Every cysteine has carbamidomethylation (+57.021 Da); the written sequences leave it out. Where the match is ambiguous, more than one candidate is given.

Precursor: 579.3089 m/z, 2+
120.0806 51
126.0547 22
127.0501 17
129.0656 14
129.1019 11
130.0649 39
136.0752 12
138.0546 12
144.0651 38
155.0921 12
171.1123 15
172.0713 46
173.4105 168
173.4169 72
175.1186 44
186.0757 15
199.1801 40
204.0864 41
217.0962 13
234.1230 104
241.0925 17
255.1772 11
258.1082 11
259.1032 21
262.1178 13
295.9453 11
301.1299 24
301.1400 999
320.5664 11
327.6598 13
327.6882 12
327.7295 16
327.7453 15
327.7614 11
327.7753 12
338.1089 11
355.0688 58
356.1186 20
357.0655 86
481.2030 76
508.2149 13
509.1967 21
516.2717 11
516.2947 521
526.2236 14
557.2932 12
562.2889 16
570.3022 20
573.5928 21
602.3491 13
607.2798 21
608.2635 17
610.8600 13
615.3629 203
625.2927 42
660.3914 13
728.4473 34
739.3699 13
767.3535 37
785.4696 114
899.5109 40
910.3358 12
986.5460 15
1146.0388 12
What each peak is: y1 at 175.1186; y4 at 516.2947; y5 at 615.3629; y6 at 728.4473; y7 at 785.4696; y8 at 899.5109; y9 at 986.5460; b2 at 172.0713; b3 at 259.1032; b8 at 739.3699; b3-H2O at 241.0925; b4-NH3 at 356.1186; b6-NH3 at 526.2236; b7-NH3 at 625.2927; precursor-H2O²⁺ at 570.3022
Top hit: GNSNGLVPMLR
How sure: 99%
Other possibilities: nothing close
Mods: none
Chemical formula: C48H84N16O15S
Theoretical neutral mass: 1156.6023 Da
Mass error: +0.8 ppm
Matched intensity: 33%
Backbone bonds with an ion: 8 of 10
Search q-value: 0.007
Peptide ends: one end was not made by the enzyme
Order taken from the database: G1-N2, M9-L10

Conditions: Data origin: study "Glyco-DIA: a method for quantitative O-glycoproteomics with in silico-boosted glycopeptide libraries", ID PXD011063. The sample derives from Homo sapiens. Conditions of this sample: material: cells; extract: tryptic digest, VVA lectin enrichment (Tn glycopeptides). For digestion, trypsin was used. Fragmentation: HCD; instrument: Orbitrap Fusion.